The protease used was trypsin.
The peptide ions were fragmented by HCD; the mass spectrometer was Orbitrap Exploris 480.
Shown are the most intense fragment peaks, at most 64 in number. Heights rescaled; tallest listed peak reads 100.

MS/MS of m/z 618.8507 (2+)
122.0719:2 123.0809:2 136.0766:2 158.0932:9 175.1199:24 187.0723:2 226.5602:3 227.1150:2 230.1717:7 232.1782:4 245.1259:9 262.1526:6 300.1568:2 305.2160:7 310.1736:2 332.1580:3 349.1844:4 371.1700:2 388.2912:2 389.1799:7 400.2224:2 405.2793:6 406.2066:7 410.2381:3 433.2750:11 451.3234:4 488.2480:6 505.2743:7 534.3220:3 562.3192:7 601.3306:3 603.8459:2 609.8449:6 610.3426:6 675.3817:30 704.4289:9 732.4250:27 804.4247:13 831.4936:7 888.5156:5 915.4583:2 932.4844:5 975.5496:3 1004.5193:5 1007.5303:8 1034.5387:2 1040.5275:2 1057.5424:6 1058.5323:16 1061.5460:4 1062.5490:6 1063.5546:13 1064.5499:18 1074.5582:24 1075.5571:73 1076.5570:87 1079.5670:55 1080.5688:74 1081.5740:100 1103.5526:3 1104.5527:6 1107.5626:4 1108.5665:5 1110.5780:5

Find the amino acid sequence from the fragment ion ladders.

The precursor, m/z 618.8507 with charge state 2+, has neutral mass 1235.687 Da.

y series, C-terminal residue first, counted from water plus a proton (19.018):
y1 175.1199: +156.1021 = R
y2 262.1526: +87.0327 = S
y3 349.1844: +87.0318 = S
y4 406.2066: +57.0222 = G
y5 505.2743: +99.0677 = V
y7 675.3817: +170.1074 = a gap, perhaps A + V, or G + L/I
y8 804.4247: +129.0430 = E
From the end of the y ladder to the whole peptide (MH+): 432.27 = Q with the terminal +304.21

b ladder (N-terminus first), start = proton (1.007):
b1 433.2750: +432.2677 = Q with the terminal +304.21
b2 562.3192: +129.0442 = E
b4 732.4250: +170.1058 = a gap, perhaps A + V, or G + L/I
b5 831.4936: +99.0686 = V
b6 888.5156: +57.0220 = G
b7 975.5496: +87.0340 = S
What remains between the final b ion and the whole peptide (MH+, less water)? 243.13 = a gap, perhaps R + S

Putting the steps together: (tmtpro)-QE[gap 170.1058]VGSSR. This is not a full sequence.

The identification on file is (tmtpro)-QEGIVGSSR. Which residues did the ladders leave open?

GI accounts for the 170.1058 gap (calc. 170.106).
Total: 1235.679 Da calculated, 1235.687 Da from the precursor.

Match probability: 99%
Assignments: 158.0932 -> y1-NH3+, 175.1199 -> y1+, 245.1259 -> y2-NH3+, 262.1526 -> y2+, 300.1568 -> internal-EGI, 305.2160 -> intact tag, 332.1580 -> y3-NH3+, 349.1844 -> y3+, 389.1799 -> y4-NH3+, 405.2793 -> a1+, 406.2066 -> y4+, 433.2750 -> b1+, 488.2480 -> y5-NH3+, 505.2743 -> y5+, 534.3220 -> a2+, 562.3192 -> b2+, 601.3306 -> b3-H2O+, 609.8449 -> prec-H2O++, 610.3426 -> prec-NH3++, 675.3817 -> y7+, 704.4289 -> a4+, 732.4250 -> b4+, 804.4247 -> y8+, 831.4936 -> b5+, 888.5156 -> b6+, 975.5496 -> b7+